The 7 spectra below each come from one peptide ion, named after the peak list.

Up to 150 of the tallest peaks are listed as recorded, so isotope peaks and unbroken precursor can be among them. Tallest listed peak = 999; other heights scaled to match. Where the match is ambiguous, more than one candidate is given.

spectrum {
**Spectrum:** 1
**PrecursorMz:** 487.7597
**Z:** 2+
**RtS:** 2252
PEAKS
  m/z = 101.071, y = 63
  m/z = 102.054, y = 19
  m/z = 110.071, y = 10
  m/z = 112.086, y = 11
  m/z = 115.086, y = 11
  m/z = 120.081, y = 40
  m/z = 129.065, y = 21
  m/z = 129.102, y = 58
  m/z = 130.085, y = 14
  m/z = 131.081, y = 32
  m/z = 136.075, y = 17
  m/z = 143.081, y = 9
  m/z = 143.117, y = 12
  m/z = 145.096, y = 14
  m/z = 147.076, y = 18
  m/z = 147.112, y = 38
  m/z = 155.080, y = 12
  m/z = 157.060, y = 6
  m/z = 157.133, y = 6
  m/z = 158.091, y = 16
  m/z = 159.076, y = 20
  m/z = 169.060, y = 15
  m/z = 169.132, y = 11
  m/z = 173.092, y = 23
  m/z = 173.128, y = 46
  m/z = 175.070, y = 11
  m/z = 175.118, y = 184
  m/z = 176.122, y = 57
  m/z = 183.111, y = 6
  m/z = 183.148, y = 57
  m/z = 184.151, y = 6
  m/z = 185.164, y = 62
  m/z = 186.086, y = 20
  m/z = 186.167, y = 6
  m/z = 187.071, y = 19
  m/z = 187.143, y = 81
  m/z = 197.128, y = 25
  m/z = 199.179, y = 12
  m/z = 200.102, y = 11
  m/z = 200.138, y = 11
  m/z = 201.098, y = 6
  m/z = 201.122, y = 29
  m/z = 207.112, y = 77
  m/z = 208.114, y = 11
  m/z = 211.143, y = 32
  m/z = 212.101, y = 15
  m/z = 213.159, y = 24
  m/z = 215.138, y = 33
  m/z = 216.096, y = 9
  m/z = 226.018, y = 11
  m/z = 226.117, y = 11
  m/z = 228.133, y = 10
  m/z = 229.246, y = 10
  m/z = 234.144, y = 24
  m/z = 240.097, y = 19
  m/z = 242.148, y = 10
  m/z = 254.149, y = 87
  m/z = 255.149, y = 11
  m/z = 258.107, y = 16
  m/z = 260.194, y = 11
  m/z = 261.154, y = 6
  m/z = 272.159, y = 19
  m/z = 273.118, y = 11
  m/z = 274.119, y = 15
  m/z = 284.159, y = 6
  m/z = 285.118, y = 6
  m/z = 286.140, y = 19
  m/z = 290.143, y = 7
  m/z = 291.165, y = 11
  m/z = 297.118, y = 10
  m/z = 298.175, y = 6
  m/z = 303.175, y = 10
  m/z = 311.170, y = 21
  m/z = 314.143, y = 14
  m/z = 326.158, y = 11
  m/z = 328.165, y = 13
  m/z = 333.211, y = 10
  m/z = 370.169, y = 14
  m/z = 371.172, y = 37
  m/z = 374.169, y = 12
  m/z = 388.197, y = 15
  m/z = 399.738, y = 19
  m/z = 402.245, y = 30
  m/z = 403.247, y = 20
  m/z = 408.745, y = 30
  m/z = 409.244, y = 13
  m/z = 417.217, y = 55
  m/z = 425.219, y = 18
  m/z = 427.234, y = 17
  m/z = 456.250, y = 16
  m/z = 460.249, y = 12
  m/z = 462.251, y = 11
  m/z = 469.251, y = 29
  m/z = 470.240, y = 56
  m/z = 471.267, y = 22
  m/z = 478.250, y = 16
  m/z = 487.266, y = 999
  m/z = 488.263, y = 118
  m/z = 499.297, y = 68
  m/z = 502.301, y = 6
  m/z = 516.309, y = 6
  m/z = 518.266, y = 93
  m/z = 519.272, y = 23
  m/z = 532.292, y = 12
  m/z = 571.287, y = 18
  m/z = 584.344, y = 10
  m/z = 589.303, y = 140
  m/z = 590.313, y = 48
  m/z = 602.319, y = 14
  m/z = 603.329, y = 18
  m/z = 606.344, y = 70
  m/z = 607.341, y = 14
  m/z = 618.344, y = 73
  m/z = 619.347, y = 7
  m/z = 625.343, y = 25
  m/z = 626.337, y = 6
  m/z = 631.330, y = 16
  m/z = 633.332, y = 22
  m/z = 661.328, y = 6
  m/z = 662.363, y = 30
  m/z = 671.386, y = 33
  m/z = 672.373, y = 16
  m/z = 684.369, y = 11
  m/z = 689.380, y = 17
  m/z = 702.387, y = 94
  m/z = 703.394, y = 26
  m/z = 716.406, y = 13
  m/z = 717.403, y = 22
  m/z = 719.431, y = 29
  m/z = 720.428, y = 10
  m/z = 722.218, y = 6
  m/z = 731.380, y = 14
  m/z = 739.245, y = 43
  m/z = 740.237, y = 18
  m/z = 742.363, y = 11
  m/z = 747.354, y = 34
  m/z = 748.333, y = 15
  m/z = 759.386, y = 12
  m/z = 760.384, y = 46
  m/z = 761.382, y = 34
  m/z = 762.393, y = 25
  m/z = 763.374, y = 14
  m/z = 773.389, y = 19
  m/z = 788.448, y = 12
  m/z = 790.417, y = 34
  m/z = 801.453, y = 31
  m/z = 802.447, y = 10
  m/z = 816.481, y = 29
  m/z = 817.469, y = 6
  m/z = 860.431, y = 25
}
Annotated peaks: 147.112 is y1, 234.144 is y2, 333.211 is y3, 462.251 is y4, 618.344 is y6, 788.448 is y8, 187.071 is b2, 258.107 is b3, 129.102 is y1-H2O, 130.085 is y1-NH3, 272.159 is y5-H2O²⁺, 169.060 is b2-H2O, 240.097 is b3-H2O, 102.054 is a1, 159.076 is a2, 619.347 is y6 13C
First choice: EGAVGVEVSK
Probability: 90%
Bond coverage: 7 of 9; Protein match: Signal recognition particle protein (ffh, Q9KUG1); Taxon: Vibrio cholerae

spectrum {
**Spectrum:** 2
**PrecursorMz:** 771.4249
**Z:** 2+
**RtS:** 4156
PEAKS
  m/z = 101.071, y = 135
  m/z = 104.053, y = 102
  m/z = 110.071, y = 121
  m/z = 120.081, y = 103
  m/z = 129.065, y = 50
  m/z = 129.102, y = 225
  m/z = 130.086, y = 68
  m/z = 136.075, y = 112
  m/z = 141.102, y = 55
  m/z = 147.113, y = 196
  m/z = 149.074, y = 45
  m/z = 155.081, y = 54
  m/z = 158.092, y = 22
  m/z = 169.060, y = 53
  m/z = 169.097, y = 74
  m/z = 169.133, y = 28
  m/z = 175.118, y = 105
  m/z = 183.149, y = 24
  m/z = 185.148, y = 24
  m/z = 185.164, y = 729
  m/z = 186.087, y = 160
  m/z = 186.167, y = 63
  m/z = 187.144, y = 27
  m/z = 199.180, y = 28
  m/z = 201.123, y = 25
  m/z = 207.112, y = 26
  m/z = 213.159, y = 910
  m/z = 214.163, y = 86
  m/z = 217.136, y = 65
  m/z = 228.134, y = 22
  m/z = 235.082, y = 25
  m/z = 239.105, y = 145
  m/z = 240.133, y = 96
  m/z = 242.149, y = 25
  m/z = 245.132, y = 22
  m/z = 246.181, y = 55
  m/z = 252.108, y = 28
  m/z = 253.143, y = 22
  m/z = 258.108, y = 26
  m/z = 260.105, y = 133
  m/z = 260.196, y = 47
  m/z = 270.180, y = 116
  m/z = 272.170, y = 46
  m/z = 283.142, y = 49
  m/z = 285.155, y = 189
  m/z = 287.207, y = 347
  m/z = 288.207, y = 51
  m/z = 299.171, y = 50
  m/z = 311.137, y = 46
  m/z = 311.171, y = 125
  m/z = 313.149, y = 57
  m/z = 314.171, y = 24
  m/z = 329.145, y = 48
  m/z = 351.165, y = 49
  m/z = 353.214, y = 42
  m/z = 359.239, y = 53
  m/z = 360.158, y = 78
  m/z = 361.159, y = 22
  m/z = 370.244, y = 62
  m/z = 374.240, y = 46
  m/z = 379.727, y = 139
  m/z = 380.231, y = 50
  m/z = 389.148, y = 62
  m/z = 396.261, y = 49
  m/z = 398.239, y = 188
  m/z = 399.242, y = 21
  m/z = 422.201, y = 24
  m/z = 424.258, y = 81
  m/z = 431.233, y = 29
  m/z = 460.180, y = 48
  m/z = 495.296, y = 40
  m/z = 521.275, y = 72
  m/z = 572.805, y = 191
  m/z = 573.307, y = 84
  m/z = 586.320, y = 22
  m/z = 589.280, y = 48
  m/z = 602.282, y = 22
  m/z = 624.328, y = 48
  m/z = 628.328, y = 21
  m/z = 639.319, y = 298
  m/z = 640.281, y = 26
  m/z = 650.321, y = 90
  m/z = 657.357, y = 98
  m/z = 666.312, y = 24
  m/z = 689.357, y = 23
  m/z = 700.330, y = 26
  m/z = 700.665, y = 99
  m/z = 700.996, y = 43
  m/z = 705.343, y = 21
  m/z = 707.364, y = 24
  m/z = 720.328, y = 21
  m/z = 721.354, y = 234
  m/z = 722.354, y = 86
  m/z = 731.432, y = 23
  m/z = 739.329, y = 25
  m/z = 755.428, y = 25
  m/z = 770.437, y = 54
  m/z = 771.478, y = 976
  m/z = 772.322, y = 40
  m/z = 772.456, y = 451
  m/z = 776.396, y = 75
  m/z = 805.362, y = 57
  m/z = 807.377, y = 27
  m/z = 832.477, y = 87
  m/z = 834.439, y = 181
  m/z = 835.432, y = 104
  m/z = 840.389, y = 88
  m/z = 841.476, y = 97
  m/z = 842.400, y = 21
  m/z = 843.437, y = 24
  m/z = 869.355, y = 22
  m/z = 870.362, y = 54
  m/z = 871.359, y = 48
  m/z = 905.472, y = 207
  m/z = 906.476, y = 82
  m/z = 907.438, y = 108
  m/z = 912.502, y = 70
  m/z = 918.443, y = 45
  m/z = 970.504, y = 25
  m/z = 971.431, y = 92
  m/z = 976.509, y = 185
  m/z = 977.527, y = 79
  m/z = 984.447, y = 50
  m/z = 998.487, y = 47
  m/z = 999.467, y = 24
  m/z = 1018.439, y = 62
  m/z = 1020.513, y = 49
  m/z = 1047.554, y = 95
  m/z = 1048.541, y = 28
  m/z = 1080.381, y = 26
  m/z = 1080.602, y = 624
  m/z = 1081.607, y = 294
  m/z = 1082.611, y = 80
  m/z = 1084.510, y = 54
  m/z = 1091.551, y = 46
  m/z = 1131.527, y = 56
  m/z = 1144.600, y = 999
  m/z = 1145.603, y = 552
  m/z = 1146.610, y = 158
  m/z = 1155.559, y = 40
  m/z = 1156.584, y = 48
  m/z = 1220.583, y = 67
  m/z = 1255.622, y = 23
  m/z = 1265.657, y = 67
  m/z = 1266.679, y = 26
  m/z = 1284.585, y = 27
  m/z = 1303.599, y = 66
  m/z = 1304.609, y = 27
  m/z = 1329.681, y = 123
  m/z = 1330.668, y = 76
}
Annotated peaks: 147.113 is y1, 246.181 is y2, 374.240 is y4, 521.275 is y5, 650.321 is y6, 721.354 is y7, 834.439 is y8, 905.472 is y9, 976.509 is y10, 1047.554 is y11, 1144.600 is y12, 572.805 is y12²⁺, 1329.681 is y14, 213.159 is b2, 270.180 is b3, 398.239 is b4, 495.296 is b5, 129.102 is y1-H2O, 130.086 is y1-NH3, 586.320 is y6-CH4SO, 657.357 is y7-CH4SO, 770.437 is y8-CH4SO, 841.476 is y9-CH4SO, 1080.602 is y12-CH4SO, 185.164 is a2, 370.244 is a4, 129.065 is internal AG, 141.102 is internal PA-CO, 158.092 is internal GQ-CO, 169.097 is internal PA, 186.087 is internal GQ, 228.134 is internal AGV, 240.133 is internal PAA, 283.142 is internal GQP, 285.155 is internal VGQ, 311.171 is internal PAAA, 314.171 is internal IAE, 424.258 is internal PAAAI, 101.071 is Imm-Q, 104.053 is Imm-M, 186.167 is a2 13C, 214.163 is b2 13C, 399.242 is b4 13C, 573.307 is y12²⁺ 13C, 722.354 is y7 13C, 906.476 is y9 13C, 1081.607 is y12-CH4SO 13C, 1082.611 is y12-CH4SO 13C2, 1145.603 is y12 13C, 1146.610 is y12 13C2
First choice: IVGQPAAAIAEM(+15.99)AGVK
Probability: 99%
Bond coverage: 13 of 15; Protein match: Aldehyde-alcohol dehydrogenase (VC_2033, Q9KQG5); Taxon: Vibrio cholerae

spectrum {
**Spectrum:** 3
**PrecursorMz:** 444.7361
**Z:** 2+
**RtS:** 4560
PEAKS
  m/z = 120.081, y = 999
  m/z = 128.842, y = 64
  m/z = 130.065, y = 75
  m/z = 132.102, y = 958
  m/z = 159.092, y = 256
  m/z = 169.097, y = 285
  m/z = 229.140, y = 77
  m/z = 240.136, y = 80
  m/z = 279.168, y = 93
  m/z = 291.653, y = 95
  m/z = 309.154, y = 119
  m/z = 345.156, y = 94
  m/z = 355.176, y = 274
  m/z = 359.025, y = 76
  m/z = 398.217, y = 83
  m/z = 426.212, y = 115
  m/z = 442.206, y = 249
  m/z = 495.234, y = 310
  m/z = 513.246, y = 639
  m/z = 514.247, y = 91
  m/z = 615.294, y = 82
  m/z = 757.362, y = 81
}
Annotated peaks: 132.102 is y1, 279.168 is y2, 169.097 is b2, 240.136 is b3, 426.212 is b4, 513.246 is b5, 757.362 is b7, 495.234 is b5-H2O, 398.217 is a4, 345.156 is internal AWS, 355.176 is internal PAW, 442.206 is internal PAWS, 120.081 is Imm-F, 159.092 is Imm-W, 514.247 is b5 13C
First choice: APAWSPFL
Probability: 99%
Bond coverage: 6 of 7; Protein match: Tol-Pal system protein TolB (tolB, Q9KR11); Taxon: Vibrio cholerae

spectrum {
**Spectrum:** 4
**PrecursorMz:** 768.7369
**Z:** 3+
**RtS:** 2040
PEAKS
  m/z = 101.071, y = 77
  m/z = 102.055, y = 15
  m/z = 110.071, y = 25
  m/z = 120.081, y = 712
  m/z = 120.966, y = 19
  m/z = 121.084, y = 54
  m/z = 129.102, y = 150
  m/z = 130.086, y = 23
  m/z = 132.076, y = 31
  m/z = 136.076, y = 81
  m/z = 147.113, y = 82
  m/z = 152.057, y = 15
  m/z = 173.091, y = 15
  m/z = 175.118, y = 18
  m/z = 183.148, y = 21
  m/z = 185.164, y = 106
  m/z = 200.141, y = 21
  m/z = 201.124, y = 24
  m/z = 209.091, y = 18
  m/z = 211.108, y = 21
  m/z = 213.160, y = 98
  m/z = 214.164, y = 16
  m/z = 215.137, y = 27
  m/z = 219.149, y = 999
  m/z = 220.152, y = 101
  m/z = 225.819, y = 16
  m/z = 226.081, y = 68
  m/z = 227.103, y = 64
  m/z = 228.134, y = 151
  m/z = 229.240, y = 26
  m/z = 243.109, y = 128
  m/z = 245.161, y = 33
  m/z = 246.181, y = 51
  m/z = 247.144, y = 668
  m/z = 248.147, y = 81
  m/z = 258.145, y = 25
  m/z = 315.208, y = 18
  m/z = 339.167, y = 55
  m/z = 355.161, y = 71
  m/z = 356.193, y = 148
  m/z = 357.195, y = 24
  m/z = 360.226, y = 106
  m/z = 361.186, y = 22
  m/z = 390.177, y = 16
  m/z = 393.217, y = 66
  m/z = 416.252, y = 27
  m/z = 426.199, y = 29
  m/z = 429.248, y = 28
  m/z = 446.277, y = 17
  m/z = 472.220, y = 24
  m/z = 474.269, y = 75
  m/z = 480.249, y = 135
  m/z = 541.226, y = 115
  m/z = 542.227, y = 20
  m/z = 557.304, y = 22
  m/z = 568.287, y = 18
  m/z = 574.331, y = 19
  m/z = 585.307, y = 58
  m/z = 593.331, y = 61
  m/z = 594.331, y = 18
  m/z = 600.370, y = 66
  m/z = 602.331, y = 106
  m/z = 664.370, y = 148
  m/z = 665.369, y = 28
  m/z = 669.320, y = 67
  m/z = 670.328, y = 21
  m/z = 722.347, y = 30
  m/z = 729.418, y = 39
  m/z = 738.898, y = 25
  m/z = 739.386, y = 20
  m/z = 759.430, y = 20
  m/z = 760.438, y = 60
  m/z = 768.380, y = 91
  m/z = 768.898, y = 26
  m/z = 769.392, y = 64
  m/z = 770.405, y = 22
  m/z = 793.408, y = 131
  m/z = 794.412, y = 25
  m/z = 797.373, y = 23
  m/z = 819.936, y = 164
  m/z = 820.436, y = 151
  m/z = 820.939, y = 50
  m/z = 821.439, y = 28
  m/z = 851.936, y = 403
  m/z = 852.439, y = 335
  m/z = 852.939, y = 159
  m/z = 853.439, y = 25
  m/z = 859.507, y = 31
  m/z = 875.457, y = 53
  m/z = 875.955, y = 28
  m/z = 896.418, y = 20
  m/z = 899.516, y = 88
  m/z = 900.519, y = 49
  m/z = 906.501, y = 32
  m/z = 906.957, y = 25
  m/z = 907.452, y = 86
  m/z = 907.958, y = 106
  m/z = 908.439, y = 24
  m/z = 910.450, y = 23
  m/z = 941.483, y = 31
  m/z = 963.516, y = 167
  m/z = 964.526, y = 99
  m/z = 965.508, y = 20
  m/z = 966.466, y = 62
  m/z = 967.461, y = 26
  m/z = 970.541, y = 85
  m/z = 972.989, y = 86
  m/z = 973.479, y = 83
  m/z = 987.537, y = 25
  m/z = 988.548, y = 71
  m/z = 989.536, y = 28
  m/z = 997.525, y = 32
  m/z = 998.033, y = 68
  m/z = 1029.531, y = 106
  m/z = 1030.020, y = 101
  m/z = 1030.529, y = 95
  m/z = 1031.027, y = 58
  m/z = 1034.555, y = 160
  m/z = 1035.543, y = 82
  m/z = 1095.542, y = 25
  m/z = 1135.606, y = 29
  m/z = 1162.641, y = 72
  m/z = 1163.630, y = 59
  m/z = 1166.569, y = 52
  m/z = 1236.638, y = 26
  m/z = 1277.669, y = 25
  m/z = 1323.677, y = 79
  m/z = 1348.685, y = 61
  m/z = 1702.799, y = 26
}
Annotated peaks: 147.113 is y1, 246.181 is y2, 393.217 is y3, 480.249 is y4, 593.331 is y5, 664.370 is y6, 793.408 is y7, 906.501 is y8, 963.516 is y9, 1034.555 is y10, 1162.641 is y11, 1277.669 is y12, 738.898 is y14²⁺, 851.936 is y16²⁺, 972.989 is y18²⁺, 1029.531 is y19²⁺, 247.144 is b2, 360.226 is b3, 474.269 is b4, 602.331 is b5, 1030.020 is b19²⁺, 129.102 is y1-H2O, 130.086 is y1-NH3, 416.252 is y4-CH4SO, 600.370 is y6-CH4SO, 729.418 is y7-CH4SO, 899.516 is y9-CH4SO, 819.936 is y16-CH4SO²⁺, 906.957 is y17-H2O²⁺, 907.452 is y17-NH3²⁺, 997.525 is y19-CH4SO²⁺, 585.307 is b5-NH3, 1323.677 is b12-H2O, 219.149 is a2, 446.277 is a4, 574.331 is a5, 185.164 is internal VL-CO, 200.141 is internal KA, 201.124 is internal LS, 209.091 is internal PE-H2O, 213.160 is internal VL, 227.103 is internal PE, 228.134 is internal LN, 243.109 is internal NQ, 355.161 is internal QPE, 356.193 is internal LNQ, 426.199 is internal PEQA, 541.226 is internal PEQAD, 669.320 is internal PEQADK, 101.071 is Imm-Q, 102.055 is Imm-E, 120.081 is Imm-F, 121.084 is Imm-F 13C, 214.164 is internal VL 13C, 220.152 is a2 13C, 248.147 is b2 13C, 357.195 is internal LNQ 13C, 542.227 is internal PEQAD 13C, 594.331 is y5 13C, 665.369 is y6 13C, 670.328 is internal PEQADK 13C, 794.412 is y7 13C, 820.436 is y16-CH4SO²⁺ 13C, 820.939 is y16-CH4SO²⁺ 13C2, 821.439 is y16-CH4SO²⁺ 13C3, 852.439 is y16²⁺ 13C, 852.939 is y16²⁺ 13C2, 853.439 is y16²⁺ 13C3, 900.519 is y9-CH4SO 13C, 907.958 is y17-NH3²⁺ 13C, 964.526 is y9 13C, 998.033 is y19-CH4SO²⁺ 13C, 1030.529 is b19²⁺ 13C, 1031.027 is b19²⁺ 13C2
First choice: FVLNQPEQADKAGLEALSM(+15.99)VK
Probability: 99%
Bond coverage: 17 of 20; Protein match: PTS system, trehalose-specific IIBC component (VC_0910, Q9KTJ2); Taxon: Vibrio cholerae

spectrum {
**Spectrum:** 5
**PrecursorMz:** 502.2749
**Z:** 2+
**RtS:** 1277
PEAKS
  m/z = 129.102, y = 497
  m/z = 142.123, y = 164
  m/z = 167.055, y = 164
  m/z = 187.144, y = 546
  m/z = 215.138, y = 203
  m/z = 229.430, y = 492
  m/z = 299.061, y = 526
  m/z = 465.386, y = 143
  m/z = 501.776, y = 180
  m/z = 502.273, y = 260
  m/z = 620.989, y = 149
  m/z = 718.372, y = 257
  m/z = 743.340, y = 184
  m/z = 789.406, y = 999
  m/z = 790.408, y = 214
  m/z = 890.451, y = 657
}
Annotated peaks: 718.372 is y6, 789.406 is y7, 890.451 is y8, 215.138 is b2, 129.102 is y1-H2O, 187.144 is a2, 502.273 is parent²⁺, 790.408 is y7 13C
First choice: LTAEQDKAK
Probability: 90%
Bond coverage: 3 of 8; Protein match: Na(+)-translocating NADH-quinone reductase subunit C (nqrC, P0C6E0); Taxon: Vibrio cholerae

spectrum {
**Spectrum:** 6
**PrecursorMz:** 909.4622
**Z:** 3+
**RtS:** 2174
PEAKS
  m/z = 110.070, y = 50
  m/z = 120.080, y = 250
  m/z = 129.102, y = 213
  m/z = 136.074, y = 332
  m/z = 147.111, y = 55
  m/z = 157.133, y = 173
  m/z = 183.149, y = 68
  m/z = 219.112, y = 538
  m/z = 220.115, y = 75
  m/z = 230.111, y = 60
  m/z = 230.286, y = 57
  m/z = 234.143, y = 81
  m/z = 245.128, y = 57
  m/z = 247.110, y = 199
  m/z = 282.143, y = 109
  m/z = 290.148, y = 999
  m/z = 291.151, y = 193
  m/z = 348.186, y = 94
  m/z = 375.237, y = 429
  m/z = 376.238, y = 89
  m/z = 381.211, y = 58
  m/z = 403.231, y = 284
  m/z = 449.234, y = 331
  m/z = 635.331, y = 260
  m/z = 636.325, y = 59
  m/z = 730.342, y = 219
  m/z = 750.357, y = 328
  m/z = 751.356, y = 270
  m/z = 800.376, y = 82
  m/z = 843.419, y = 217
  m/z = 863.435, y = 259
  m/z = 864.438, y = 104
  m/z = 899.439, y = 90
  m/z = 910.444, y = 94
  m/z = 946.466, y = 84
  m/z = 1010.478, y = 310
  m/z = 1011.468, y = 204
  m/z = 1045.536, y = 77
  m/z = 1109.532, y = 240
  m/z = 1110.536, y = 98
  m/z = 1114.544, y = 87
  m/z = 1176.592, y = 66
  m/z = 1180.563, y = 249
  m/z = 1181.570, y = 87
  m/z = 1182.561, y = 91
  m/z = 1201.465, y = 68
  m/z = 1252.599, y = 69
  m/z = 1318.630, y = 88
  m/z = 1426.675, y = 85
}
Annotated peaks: 147.111 is y1, 234.143 is y2, 348.186 is y3, 449.234 is y4, 635.331 is y6, 750.357 is y7, 863.435 is y8, 1010.478 is y9, 1109.532 is y10, 1180.563 is y11, 899.439 is y18²⁺, 219.112 is b2, 290.148 is b3, 403.231 is b4, 129.102 is y1-H2O, 375.237 is a4, 230.111 is internal SAA, 247.110 is internal VM(+15.99), 120.080 is Imm-F, 220.115 is b2 13C, 291.151 is b3 13C, 376.238 is a4 13C, 751.356 is y7 13C, 864.438 is y8 13C, 1110.536 is y10 13C, 1181.570 is y11 13C
First choice: FAAIPTTVGAGSEVSSAAVM(+15.99)LDSVTNSK
Probability: 90%
Bond coverage: 14 of 27; Protein match: Iron-containing alcohol dehydrogenase family protein RfbM (VC_0250, Q9KVA0); Taxon: Vibrio cholerae

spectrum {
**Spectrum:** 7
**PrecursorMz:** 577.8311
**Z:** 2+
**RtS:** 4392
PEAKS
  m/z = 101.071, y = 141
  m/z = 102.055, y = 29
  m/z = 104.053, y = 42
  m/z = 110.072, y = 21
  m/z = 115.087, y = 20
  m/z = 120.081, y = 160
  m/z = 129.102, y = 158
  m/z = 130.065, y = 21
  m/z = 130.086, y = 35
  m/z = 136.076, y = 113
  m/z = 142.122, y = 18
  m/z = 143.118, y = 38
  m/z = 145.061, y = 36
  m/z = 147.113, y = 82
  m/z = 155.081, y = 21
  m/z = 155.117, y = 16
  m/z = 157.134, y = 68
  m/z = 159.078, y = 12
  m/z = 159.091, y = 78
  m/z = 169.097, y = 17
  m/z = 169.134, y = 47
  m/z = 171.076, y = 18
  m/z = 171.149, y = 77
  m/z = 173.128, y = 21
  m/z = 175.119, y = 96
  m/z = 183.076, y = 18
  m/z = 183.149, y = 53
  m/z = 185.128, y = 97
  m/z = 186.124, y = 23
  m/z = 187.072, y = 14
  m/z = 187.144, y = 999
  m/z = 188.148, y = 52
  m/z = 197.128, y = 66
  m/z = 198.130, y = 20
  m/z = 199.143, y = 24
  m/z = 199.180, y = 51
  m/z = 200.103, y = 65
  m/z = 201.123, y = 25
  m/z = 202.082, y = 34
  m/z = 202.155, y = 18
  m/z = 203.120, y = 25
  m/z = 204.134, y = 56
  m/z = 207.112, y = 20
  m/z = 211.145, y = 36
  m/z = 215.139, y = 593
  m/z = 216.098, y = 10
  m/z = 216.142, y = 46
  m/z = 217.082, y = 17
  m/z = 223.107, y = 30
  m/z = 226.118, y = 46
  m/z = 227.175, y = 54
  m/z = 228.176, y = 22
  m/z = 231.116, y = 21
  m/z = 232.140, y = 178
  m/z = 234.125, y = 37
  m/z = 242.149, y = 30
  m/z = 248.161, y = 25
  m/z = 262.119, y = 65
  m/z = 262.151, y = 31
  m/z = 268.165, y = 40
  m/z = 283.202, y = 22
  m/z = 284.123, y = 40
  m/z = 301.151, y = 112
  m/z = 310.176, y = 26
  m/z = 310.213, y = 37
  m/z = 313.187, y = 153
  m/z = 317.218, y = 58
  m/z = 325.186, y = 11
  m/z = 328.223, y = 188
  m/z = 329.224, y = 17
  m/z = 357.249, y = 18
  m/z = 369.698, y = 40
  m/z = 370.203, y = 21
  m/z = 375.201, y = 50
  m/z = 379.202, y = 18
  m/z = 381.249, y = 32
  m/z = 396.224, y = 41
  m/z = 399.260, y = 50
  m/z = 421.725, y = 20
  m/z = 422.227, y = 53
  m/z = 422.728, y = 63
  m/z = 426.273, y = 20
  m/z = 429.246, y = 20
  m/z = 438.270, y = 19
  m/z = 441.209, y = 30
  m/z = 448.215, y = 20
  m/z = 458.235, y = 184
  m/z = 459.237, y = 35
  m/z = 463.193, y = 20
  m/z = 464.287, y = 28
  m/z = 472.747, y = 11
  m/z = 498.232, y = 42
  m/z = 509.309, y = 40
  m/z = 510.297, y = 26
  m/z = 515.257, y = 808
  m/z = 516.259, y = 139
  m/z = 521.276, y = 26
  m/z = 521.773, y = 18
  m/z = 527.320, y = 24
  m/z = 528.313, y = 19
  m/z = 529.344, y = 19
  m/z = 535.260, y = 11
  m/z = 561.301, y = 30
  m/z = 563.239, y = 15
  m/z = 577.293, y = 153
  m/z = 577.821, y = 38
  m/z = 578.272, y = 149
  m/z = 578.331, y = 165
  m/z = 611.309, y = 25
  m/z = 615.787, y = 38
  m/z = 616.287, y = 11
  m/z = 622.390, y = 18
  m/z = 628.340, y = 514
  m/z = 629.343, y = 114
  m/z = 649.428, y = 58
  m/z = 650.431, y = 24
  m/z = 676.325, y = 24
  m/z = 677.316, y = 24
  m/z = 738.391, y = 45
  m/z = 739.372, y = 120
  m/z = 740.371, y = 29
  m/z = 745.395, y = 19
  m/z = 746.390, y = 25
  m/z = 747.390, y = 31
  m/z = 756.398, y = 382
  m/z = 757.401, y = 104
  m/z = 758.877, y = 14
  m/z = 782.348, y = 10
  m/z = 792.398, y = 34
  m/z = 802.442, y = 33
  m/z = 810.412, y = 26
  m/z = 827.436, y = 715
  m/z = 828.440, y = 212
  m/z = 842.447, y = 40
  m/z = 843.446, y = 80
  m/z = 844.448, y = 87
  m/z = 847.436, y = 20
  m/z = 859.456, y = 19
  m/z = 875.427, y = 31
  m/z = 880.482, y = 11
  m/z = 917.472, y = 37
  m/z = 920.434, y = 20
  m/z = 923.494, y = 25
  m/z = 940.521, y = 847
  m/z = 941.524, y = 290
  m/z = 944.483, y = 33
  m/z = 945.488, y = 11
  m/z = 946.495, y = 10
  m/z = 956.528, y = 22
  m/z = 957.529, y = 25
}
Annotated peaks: 175.119 is y1, 232.140 is y2, 458.235 is y4, 515.257 is y5, 628.340 is y6, 756.398 is y7, 827.436 is y8, 940.521 is y9, 215.139 is b2, 328.223 is b3, 399.260 is b4, 527.320 is b5, 441.209 is y4-NH3, 498.232 is y5-NH3, 611.309 is y6-NH3, 738.391 is y7-H2O, 739.372 is y7-NH3, 369.698 is y7-H2O²⁺, 810.412 is y8-NH3, 923.494 is y9-NH3, 197.128 is b2-H2O, 310.213 is b3-H2O, 381.249 is b4-H2O, 509.309 is b5-H2O, 510.297 is b5-NH3, 622.390 is b6-H2O, 187.144 is a2, 155.081 is internal GP, 157.134 is internal LA-CO, 159.078 is internal EG-CO, 185.128 is internal LA, 187.072 is internal EG, 199.180 is internal IL-CO, 200.103 is internal AQ, 227.175 is internal IL, 242.149 is internal QL, 268.165 is internal LGP, 284.123 is internal GPE, 313.187 is internal LAQ, 396.224 is internal QLGP, 426.273 is internal ILAQ, 101.071 is Imm-Q, 102.055 is Imm-E, 188.148 is a2 13C, 198.130 is b2-H2O 13C, 216.142 is b2 13C, 228.176 is internal IL 13C, 329.224 is b3 13C, 370.203 is y7-H2O²⁺ 13C, 459.237 is y4 13C, 516.259 is y5 13C, 629.343 is y6 13C, 740.371 is y7-NH3 13C, 757.401 is y7 13C, 828.440 is y8 13C, 941.524 is y9 13C
First choice: TILAQLGPEGR
Probability: 99%
Bond coverage: 8 of 10; Protein match: Ribosomal RNA small subunit methyltransferase H (rsmH, Q9KPF9); Taxon: Vibrio cholerae

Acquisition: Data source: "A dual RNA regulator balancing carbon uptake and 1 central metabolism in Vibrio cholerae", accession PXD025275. Biological source: Vibrio cholerae O1 biovar El Tor str. N16961. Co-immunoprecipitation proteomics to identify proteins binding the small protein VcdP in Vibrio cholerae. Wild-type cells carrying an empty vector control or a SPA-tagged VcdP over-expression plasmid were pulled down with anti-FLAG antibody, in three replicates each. Anti-FLAG co-immunoprecipitation from mid-log LB cultures; SP3 cleanup, reduction, alkylation, trypsin digestion; nanoLC on Acclaim PepMap C18 (50 cm) coupled to Q Exactive Plus; Proteome Discoverer SequestHT search. Recorded for this sample: material: cell lysate immunoprecipitate; genotype: wild type with empty vector control; treatment: anti-FLAG pull-down; medium: LB; time: mid-log phase. The protein sample was treated with trypsin for digestion. The mass spectrometer used was Q Exactive Plus, with HCD as the fragmentation method.